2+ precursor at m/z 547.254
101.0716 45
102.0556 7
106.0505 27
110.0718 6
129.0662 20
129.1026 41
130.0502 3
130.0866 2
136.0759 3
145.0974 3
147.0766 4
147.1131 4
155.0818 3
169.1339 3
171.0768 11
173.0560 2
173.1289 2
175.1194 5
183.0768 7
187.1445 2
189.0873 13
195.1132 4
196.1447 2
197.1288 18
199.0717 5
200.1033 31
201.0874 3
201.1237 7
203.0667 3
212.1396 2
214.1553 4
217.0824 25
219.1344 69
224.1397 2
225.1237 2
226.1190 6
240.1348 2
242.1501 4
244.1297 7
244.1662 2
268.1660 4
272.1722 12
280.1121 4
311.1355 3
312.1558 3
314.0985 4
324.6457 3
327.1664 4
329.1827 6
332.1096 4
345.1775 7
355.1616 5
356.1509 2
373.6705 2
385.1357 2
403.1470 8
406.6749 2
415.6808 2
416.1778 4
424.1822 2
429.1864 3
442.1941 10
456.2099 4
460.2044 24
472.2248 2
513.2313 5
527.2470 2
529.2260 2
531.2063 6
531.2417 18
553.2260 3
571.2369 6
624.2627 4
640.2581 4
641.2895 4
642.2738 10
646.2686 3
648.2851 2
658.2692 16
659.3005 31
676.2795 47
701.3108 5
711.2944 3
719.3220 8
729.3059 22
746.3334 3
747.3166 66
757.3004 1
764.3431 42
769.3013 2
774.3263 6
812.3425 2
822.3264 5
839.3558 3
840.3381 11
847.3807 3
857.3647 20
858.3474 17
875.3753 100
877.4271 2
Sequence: TDKDSEAQIS (prob. 0.99)
Theoretical neutral mass: 1092.4935 Da
Backbone bonds with an ion: 7 of 9
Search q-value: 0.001
Organism: Mus musculus
Residues whose order the peaks leave open: T1-D2, S5-E6
Peaks accounted for:
875.3753	b8
219.1344	y2
747.3166	b7
676.2795	b6
101.0716	imm. Q
200.1033	int AQ
106.0505	y1
217.0824	b2
460.2044	b4
729.3059	b7-H2O
857.3647	b8-H2O
858.3474	b8-NH3
658.2692	b6-H2O
189.0873	a2
442.1941	b4-H2O
719.3220	a7
403.1470	int DSEA
183.0768	int EA-H2O
244.1297	int DK
201.1237	y2-H2O
102.0556	imm. E
345.1775	b3
329.1827	y3-H2O
199.0717	b2-H2O
314.0985	int DSE-H2O
327.1664	b3-H2O
242.1501	int QI
214.1553	int QI-CO
332.1096	int DSE
416.1778	int SEAQ
429.1864	b8-H2O++
201.0874	int EA
203.0667	int DS
847.3807	a8
529.2260	b5-H2O
648.2851	a6
877.4271	y8

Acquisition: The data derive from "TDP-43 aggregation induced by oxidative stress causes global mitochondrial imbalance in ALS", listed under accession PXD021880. Sample origin: Mus musculus. Cleaved with trypsin. Instrument | Q Exactive HF. Fragment peaks have been charge-reduced to 1+ wherever their charge could be determined.